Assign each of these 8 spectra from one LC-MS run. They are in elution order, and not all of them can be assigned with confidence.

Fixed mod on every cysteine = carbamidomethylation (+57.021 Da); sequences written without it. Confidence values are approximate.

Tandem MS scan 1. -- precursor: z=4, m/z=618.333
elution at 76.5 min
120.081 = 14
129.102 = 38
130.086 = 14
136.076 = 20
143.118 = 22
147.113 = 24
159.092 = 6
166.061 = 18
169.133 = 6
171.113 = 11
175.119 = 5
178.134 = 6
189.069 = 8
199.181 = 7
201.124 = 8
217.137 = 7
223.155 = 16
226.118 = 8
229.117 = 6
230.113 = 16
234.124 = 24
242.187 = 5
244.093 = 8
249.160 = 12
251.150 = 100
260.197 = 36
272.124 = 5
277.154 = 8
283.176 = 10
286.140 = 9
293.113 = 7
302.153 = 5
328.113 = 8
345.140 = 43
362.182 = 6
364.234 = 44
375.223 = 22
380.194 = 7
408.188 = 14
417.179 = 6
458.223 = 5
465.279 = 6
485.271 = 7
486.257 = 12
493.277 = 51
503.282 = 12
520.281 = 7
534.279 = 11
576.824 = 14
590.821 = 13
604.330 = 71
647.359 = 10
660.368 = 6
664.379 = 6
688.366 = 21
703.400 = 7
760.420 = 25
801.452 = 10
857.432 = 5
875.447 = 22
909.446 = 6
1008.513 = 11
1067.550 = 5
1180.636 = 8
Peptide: LHLEPGKEYLIMGLDGVTQDLK at M+1 (confident)
Elemental formula: C111H181N27O34S | Order not shown by the fragments: L1-H2, P5-Y9, I11-L14
Peak identities:
251.150 → b2
604.330 → y5
493.277 → b4
364.234 → b3
345.140 → int(TQD)
129.102 → y1-H2O
260.197 → y2
760.420 → y7
147.113 → y1
875.447 → y8
375.223 → y3
143.118 → int(GL-CO)
688.366 → int(PGKEYL)
136.076 → immonium Y
230.113 → int(TQ)
223.155 → a2
130.086 → y1-NH3
590.821 → b10^2
486.257 → y4-NH3
503.282 → y4
249.160 → int(YL-CO)
171.113 → int(GL)
534.279 → b9^2
283.176 → int(PGK)
286.140 → int(GLD)
244.093 → int(QD)
189.069 → int(MG)
277.154 → int(YL)
201.124 → int(VT)
1180.636 → b10
703.400 → y6
380.194 → int(HLE)
293.113 → int(EY)
485.271 → y4-H2O
465.279 → a4
229.117 → int(LD)
362.182 → int(HLE-H2O)
417.179 → int(MGLD)
242.187 → y2-H2O
857.432 → y8-H2O
272.124 → int(DGV)
302.153 → int(IMG)
1067.550 → b9
458.223 → int(TQDL)

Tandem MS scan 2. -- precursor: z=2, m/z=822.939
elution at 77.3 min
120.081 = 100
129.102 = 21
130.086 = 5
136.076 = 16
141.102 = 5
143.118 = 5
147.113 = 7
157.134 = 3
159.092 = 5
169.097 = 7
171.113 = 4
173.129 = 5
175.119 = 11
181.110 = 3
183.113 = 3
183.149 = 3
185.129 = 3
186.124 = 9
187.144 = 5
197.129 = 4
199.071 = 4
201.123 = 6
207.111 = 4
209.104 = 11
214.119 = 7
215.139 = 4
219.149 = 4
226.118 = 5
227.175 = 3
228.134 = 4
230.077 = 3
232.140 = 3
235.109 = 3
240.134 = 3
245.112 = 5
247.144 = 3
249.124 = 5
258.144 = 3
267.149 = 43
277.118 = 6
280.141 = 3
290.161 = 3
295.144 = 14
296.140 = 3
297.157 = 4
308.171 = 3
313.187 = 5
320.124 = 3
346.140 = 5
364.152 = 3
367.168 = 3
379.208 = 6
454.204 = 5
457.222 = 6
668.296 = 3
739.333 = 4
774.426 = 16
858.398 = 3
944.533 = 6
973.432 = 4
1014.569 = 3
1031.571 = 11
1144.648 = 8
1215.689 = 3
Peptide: LSNN[+0.9840]ALSGLPQAVFGR (likely); or LSN[+0.9840]NALSGLPQAVFGR (unlikely)
Peak identities (top candidate):
120.081 → immonium F
774.426 → y7
175.119 → y1
1031.571 → y10
1144.648 → y11
944.533 → y9
201.123 → b2
379.208 → y3
173.129 → a2
297.157 → b3-H2O
183.113 → b2-H2O
232.140 → y2
240.134 → int(LSG-H2O)
1215.689 → y12
258.144 → int(LSG)

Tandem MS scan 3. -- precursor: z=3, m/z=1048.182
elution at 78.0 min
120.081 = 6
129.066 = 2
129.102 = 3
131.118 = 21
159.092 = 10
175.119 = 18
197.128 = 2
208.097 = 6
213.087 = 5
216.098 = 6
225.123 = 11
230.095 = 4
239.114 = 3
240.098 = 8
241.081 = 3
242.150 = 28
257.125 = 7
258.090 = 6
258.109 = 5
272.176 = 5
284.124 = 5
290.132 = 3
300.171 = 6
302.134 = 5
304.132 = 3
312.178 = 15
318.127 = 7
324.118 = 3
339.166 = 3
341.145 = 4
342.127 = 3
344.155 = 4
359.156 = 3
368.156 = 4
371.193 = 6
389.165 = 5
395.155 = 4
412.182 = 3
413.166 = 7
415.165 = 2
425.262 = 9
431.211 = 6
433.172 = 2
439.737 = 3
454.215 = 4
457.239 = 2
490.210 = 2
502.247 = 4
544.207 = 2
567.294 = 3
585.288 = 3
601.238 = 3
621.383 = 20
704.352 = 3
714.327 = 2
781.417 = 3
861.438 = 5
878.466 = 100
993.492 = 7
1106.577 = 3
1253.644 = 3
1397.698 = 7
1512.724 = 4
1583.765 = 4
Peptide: LQETAMWLLSQQQADGSFLDPCPVIHR at M+2 (confident)
Elemental formula: C138H214N38O42S2 | Order not shown by the fragments: L1-Q2, T4-Q13, G16-S17, P23-V24
Peak identities:
878.466 → y7
242.150 → b2
621.383 → y5
175.119 → y1
312.178 → y2
225.123 → b2-NH3
159.092 → immonium W
425.262 → y3
240.098 → int(QE-H2O)
993.492 → y8
318.127 → int(MW)
1397.698 → y12
257.125 → int(QQ)
371.193 → b3
300.171 → int(WL)
258.090 → int(PC)
431.211 → int(MWL)
216.098 → int(SQ)
120.081 → immonium F
861.438 → y7-NH3
302.134 → int(ETA)
258.109 → int(QE)
284.124 → int(ETA-H2O)
389.165 → int(AMW)
213.087 → int(DP)
272.176 → int(WL-CO)
341.145 → int(QET-H2O)
344.155 → int(SQQ)
454.215 → int(PCPV)
1583.765 → y14
502.247 → int(AMWL)
1512.724 → y13
230.095 → int(PC-CO)
439.737 → y7^2
1106.577 → y9
1253.644 → y10
781.417 → y6
704.352 → int(PCPVIH)
290.132 → int(MW-CO)
359.156 → int(QET)
304.132 → int(TAM)
567.294 → int(PCPVI)
457.239 → int(LSQQ)
490.210 → int(TAMW)
433.172 → int(ETAM)
197.128 → int(PV)

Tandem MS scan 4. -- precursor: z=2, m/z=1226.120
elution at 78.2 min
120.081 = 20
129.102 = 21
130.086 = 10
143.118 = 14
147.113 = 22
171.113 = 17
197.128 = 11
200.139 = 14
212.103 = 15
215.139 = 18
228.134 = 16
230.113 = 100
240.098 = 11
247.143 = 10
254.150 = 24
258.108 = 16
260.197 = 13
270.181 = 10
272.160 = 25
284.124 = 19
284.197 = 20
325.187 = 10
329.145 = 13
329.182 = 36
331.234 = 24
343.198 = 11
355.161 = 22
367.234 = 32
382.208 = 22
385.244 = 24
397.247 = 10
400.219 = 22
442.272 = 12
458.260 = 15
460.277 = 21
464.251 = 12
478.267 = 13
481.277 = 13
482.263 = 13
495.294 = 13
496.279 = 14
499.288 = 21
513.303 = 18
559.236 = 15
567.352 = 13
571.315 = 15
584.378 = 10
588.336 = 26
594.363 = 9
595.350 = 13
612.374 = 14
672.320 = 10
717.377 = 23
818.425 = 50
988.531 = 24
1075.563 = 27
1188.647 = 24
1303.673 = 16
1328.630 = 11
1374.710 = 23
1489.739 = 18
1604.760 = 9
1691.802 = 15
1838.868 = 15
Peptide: LGITQVFSDN[+0.9840]ADLSGITEQEALK at M+1 (probable)
Elemental formula: C106H172N26O40 | Order not shown by the fragments: L1-G2, G15-I16
Peak identities:
230.113 → int(TQ)
818.425 → y7
329.182 → int(TQV)
367.234 → b4-H2O
1075.563 → y10
588.336 → y5
272.160 → int(GIT)
254.150 → int(GIT-H2O)
385.244 → b4
1188.647 → y11
988.531 → y9
331.234 → y3
717.377 → y6
1374.710 → y13
147.113 → y1
400.219 → int(GITQ)
129.102 → y1-H2O
460.277 → y4
284.197 → b3
120.081 → immonium F
215.139 → int(IT)
513.303 → b5
1489.739 → y14
171.113 → b2
1303.673 → y12
258.108 → int(EQ)
228.134 → int(QV)
1691.802 → y16
571.315 → y5-NH3
1838.868 → y17
212.103 → int(TQ-H2O)
143.118 → a2
612.374 → b6
496.279 → b5-NH3
200.139 → int(QV-CO)
260.197 → y2
495.294 → b5-H2O
329.145 → int(QEA)
595.350 → b6-NH3
197.128 → int(IT-H2O)
240.098 → int(EQ-H2O)
343.198 → int(ITQ)
584.378 → a6
247.143 → int(VF)
130.086 → y1-NH3
325.187 → int(ITQ-H2O)
594.363 → b6-H2O
1604.760 → y15

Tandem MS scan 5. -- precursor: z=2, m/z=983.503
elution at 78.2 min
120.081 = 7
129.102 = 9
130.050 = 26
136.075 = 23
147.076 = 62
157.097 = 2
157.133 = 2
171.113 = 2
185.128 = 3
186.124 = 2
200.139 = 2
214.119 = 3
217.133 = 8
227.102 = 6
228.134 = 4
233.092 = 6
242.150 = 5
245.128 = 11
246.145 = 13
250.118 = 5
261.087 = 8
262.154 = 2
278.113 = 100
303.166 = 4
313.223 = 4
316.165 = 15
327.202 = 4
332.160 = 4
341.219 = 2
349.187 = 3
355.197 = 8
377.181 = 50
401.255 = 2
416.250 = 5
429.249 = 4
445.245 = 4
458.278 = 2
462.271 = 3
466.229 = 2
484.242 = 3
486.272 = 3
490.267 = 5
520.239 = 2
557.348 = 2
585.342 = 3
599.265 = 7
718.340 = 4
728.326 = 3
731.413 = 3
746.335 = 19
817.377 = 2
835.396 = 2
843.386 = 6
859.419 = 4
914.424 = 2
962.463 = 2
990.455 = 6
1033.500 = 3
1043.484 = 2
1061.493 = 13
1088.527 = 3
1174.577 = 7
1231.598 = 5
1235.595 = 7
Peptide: YNVLPEKEDFPFALGVQ (confident)
Elemental formula: C93H136N20O27 | Order not shown by the fragments: Y1-N2, P5-D9, P11-A13
Peak identities:
278.113 → b2
147.076 → y1
377.181 → b3
130.050 → y1-NH3
136.075 → immonium Y
746.335 → int(PEKEDF)
316.165 → int(PFA)
246.145 → y2
245.128 → int(FP)
129.102 → int(GV-CO)
217.133 → int(FP-CO)
355.197 → int(PEK)
261.087 → b2-NH3
120.081 → immonium F
1235.595 → b10
599.265 → int(PEKED)
227.102 → int(PE)
416.250 → y4
242.150 → int(ALG)
250.118 → a2
490.267 → b4
228.134 → y2-H2O
327.202 → int(NVL)
303.166 → y3
429.249 → int(PFAL)
1088.527 → b9
185.128 → int(AL)
486.272 → int(PFALG)
214.119 → int(NV)
349.187 → a3
484.242 → int(PEKE)
462.271 → a4
585.342 → int(PFALGV)
731.413 → y7
341.219 → int(ALGV)
520.239 → int(KEDF)
186.124 → int(NV-CO)
157.133 → int(AL-CO)
171.113 → int(LG)
157.097 → int(GV)

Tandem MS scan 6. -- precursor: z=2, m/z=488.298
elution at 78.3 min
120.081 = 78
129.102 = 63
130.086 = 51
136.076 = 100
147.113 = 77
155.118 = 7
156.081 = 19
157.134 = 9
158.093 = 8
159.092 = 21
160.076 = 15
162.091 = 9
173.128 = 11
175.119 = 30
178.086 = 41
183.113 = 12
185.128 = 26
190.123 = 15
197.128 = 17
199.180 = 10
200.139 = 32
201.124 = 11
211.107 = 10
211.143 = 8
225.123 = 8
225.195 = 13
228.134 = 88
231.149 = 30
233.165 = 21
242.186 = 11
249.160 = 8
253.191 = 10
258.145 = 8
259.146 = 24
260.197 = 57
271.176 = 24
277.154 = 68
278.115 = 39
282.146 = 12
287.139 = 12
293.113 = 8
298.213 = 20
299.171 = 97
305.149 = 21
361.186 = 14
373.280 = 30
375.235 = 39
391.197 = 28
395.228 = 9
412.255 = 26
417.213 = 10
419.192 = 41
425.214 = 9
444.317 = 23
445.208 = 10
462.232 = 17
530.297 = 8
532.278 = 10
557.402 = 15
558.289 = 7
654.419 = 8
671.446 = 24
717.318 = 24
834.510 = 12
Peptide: [+42.0106]-VYNLALLK (probable)
Elemental formula: C47H78N10O12 | Order not shown by the fragments: none
Peak identities:
136.076 → immonium Y
299.171 → int(NLA)
147.113 → y1
277.154 → a2
129.102 → y1-H2O
260.197 → y2
130.086 → y1-NH3
419.192 → b3
373.280 → y3
391.197 → a3
412.255 → int(NLAL)
671.446 → y6
444.317 → y4
305.149 → b2
298.213 → int(LAL)
462.232 → int(YNLA)
557.402 → y5
287.139 → b2-H2O
834.510 → y7
242.186 → y2-H2O
532.278 → b4
654.419 → y6-NH3

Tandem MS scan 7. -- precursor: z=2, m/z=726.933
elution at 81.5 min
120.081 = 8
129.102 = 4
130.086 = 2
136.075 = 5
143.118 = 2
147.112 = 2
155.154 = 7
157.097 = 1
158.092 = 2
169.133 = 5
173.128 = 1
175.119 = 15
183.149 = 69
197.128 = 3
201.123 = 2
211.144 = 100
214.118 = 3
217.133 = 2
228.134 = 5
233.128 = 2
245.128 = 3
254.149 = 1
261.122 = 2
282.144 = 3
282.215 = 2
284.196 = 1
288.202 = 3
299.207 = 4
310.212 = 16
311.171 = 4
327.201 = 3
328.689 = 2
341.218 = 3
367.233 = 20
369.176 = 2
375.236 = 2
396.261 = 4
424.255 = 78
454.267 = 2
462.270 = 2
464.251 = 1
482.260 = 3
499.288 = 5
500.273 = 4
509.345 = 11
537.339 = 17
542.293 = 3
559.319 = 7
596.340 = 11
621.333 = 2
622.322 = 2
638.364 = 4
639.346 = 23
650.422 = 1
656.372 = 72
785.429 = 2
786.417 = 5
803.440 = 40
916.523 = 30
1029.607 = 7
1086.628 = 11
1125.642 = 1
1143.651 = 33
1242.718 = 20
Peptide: [+26.0157]-LAVGGLLFPPSSLR (probable)
Order not shown by the fragments: L1-A2
Peak identities:
211.144 → b2
424.255 → b5
656.372 → y6
183.149 → a2
803.440 → y7
1143.651 → y11
916.523 → y8
639.346 → y6-NH3
367.233 → b4
1242.718 → y12
537.339 → b6
310.212 → b3
175.119 → y1
509.345 → a6
1086.628 → y10
120.081 → immonium F
1029.607 → y9
559.319 → y5
228.134 → int(AVG)
786.417 → y7-NH3
396.261 → a5
129.102 → int(VG-CO)
638.364 → y6-H2O
482.260 → int(PPSSL)
214.118 → int(VGG)
542.293 → y5-NH3
341.218 → int(GGLL)
327.201 → int(VGGL)
282.144 → int(PPS)
288.202 → y2
245.128 → int(FP)
369.176 → int(PPSS)
785.429 → y7-H2O
282.215 → a3
158.092 → y1-NH3
462.270 → y4
201.123 → int(SL)
217.133 → int(FP-CO)
375.236 → y3
650.422 → b7
157.097 → int(VG)
173.128 → int(SL-CO)
1125.642 → y11-H2O
284.196 → int(GLL)

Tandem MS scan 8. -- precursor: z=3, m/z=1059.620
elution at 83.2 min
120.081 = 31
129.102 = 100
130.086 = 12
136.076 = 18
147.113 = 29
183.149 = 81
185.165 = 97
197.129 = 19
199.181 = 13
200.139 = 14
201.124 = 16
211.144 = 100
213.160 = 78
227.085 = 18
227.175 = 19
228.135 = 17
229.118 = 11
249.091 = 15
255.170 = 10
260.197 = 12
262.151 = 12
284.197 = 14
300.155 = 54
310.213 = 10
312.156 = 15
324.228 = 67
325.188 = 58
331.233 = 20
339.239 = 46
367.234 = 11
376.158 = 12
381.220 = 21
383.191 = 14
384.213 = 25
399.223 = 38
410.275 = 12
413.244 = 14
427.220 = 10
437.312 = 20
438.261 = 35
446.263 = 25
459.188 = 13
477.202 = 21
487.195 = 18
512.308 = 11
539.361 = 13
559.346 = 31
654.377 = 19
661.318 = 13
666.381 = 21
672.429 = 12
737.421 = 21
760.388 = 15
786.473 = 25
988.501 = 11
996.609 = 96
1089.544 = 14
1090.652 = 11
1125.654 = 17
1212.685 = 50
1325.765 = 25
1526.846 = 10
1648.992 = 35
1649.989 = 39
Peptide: VLADLTM[+15.9949]LDTPIKVPLLLSEPINIIDALK at M+2 (confident)
Elemental formula: C146H252N32O43S | Order not shown by the fragments: V1-L2, T6-M7, L8-D9, P11-V14, P15-L17, P21-I22
Peak identities:
129.102 → y1-H2O
211.144 → int(PI)
185.165 → a2
996.609 → y9
183.149 → int(PI-CO)
213.160 → b2
324.228 → int(PLL)
325.188 → int(PIN)
300.155 → int(LAD)
1212.685 → y11
339.239 → int(PIK)
1649.989 → y15 iso1
399.223 → b4
1648.992 → y15
559.346 → y5
147.113 → y1
786.473 → y7
446.263 → y4
1325.765 → y12
666.381 → int(PINIID)
477.202 → int(DLTM[+15.9949])
331.233 → y3
437.312 → int(PLLL)
227.175 → int(LL)
654.377 → y12-H2O^2
197.129 → int(VP)
1125.654 → y10
228.135 → int(IN)
201.124 → int(LS)
249.091 → int(TM[+15.9949])
760.388 → b7
1089.544 → b10
284.197 → b3
200.139 → int(IN-CO)
199.181 → int(LL-CO)
130.086 → y1-NH3
260.197 → y2
672.429 → y6
229.118 → int(DL)
512.308 → b5
988.501 → b9
1526.846 → b14
427.220 → int(LDTP)
310.213 → int(VPL)

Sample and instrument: The enzyme used for digestion was trypsin. MS used: Q Exactive.